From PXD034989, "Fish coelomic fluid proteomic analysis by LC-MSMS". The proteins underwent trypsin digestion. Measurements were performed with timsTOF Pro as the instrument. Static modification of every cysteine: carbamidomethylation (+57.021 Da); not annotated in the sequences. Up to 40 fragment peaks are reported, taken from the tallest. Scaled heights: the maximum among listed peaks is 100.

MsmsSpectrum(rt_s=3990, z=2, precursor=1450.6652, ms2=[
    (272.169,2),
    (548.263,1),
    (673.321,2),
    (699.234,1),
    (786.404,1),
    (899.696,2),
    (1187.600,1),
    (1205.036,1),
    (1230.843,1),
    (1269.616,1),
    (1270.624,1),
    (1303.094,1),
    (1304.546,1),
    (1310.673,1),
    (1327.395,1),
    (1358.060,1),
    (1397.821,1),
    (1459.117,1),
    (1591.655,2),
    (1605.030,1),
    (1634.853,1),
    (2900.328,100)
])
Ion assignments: y2 +PR 272.169, y6 673.321, y7 +L 786.404, y12 1310.673, y15 +PNI 1634.853, precursor 2900.328
Candidate peptides:
* GIQQCTEM(ox)CAAPNIPNAEILGDQTPR - about even
Neutral mass: 2899.316 Da